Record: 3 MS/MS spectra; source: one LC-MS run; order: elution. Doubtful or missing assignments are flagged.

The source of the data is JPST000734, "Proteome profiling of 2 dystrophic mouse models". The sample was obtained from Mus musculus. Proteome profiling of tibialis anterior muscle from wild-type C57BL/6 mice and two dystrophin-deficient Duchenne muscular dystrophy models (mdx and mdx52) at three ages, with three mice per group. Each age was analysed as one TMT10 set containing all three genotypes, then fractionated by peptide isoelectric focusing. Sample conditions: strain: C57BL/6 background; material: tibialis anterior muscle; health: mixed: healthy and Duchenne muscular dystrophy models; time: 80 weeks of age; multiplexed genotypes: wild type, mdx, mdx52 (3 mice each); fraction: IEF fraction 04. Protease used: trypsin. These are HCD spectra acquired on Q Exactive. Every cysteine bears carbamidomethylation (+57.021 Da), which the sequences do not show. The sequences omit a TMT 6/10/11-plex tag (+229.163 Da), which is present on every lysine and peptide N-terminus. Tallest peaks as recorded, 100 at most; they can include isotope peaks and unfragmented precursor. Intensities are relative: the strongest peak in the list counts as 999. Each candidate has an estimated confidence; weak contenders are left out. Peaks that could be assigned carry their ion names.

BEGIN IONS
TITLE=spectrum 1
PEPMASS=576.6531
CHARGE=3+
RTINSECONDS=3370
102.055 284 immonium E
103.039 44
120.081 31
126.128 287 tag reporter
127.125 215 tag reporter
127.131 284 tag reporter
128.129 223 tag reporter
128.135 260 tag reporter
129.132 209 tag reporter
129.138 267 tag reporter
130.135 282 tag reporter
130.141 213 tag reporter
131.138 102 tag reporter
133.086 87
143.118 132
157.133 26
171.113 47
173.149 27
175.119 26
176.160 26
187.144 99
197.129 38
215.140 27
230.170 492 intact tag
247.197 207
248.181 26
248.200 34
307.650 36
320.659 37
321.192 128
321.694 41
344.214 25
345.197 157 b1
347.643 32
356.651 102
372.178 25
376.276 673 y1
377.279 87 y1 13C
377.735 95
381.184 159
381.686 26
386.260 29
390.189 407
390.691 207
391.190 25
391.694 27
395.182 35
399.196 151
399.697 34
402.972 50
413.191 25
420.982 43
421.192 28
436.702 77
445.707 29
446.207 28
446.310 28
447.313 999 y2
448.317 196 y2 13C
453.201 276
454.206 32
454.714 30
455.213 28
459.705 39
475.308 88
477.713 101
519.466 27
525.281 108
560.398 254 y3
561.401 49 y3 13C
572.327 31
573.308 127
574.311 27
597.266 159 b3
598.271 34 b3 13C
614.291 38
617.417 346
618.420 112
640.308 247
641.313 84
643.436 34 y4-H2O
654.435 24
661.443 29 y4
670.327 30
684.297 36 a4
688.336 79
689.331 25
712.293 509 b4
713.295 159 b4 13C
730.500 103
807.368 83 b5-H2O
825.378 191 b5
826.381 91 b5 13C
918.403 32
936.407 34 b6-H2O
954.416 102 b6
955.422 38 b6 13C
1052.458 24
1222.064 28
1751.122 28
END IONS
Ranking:
  DIDDLELTLAK and an aluminium ion in place of three protons (+23.958 Da), position not fixed by the fragments - 0.90
Observed mass: 1726.937 Da

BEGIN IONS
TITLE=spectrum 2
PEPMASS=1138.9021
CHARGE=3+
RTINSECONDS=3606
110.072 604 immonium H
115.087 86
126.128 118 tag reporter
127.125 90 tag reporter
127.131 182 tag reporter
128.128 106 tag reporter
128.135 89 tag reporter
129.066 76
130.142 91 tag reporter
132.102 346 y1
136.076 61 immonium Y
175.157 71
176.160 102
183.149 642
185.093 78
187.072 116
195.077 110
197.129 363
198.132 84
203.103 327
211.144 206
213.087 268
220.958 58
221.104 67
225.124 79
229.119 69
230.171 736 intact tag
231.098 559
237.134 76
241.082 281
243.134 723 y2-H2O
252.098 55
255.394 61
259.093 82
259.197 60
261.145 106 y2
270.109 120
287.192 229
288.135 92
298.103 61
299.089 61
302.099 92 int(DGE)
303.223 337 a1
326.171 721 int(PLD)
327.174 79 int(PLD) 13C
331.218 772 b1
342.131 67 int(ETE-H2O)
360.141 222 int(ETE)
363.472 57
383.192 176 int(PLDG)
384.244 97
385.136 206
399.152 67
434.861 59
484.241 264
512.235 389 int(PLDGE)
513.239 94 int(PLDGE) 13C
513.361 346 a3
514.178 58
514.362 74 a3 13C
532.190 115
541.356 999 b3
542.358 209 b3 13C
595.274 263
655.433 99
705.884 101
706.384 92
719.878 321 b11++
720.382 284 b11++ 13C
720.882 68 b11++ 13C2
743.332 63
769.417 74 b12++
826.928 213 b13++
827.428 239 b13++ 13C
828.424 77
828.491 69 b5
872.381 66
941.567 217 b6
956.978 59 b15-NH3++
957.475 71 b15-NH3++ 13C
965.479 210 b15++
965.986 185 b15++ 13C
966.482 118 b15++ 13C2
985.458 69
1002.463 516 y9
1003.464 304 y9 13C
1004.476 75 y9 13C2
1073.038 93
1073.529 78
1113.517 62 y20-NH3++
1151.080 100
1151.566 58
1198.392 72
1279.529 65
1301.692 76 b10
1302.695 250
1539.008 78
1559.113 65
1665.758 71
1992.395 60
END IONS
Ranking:
  TPIPW(kyn)LSSGEHVDYNVDVGIPLDGETEEL - 0.40
Observed mass: 3413.684 Da

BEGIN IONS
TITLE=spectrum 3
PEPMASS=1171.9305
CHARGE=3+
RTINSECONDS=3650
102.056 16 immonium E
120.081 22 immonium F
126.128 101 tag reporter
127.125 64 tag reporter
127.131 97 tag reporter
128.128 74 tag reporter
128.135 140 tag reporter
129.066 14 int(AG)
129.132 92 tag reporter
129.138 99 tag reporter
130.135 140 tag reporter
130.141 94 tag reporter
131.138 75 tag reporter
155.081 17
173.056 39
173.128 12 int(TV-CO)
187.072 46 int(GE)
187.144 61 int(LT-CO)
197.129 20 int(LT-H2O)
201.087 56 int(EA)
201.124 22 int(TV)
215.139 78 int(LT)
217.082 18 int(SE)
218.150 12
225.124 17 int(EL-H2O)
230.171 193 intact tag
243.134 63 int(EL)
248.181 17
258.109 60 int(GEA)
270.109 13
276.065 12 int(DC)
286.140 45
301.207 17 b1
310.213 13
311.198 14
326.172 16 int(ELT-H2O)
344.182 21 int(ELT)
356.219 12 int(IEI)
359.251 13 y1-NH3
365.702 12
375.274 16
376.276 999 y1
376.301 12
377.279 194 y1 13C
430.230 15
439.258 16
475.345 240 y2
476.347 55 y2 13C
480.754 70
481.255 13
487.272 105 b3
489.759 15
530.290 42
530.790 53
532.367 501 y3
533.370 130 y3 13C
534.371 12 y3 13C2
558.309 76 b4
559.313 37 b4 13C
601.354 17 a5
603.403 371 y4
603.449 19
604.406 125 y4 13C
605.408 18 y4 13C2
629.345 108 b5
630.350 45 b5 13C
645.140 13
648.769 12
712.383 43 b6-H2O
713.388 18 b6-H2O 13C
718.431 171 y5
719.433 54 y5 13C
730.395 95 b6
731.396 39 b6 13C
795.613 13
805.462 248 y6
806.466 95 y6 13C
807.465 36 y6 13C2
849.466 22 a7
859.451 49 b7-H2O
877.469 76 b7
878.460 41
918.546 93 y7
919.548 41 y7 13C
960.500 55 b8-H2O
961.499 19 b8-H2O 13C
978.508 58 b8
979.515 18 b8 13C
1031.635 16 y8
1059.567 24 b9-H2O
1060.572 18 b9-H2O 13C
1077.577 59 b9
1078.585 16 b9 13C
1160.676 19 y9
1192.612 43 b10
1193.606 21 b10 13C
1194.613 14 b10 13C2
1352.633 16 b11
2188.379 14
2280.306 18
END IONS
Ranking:
  AGEAATFTVDCSEAGEAELTIEILSDAGVK at M+1 - 0.99
Mods: only the fixed ones
Calculated mass: 3511.7646 Da
Intensity explained: 92%
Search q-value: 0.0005
Organism: Mus musculus
Observed mass: 3512.770 Da (M+1 peak)
Order not shown by the fragments: G2-E3, S12-I21